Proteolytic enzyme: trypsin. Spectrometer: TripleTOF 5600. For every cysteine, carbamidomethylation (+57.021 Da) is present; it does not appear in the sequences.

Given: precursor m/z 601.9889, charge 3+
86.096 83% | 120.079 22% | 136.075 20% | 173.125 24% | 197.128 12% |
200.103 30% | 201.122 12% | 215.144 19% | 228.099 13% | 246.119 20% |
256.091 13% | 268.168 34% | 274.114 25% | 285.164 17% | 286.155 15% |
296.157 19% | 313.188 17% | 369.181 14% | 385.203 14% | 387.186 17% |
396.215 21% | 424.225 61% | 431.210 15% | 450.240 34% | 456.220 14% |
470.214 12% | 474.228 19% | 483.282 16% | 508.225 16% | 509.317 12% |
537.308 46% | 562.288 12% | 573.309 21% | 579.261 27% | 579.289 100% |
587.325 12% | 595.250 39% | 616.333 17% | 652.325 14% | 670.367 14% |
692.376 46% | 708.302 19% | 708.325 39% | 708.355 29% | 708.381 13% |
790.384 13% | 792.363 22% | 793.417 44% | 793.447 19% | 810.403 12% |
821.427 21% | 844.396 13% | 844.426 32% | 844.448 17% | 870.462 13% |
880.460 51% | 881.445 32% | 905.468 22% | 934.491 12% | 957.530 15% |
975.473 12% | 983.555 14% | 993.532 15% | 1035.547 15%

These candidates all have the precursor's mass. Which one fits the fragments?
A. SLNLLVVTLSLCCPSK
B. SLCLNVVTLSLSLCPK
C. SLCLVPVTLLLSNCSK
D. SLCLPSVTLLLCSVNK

C, sequence SLCLVPVTLLLSNCSK. The b and y ions that match come to 2 for A, 1 for B, 12 for C and 1 for D.

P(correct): 0.90
Marked peaks: {"86.096": "immonium L/I", "201.122": "b2", "456.220": "b4-H2O", "508.225": "y4", "573.309": "b5", "595.250": "y5", "616.333": "y11(2+)", "670.367": "b6", "708.325": "y6", "793.417": "y14-H2O(2+)", "821.427": "y7", "870.462": "b8", "934.491": "y8", "983.555": "b9", "1035.547": "y9"}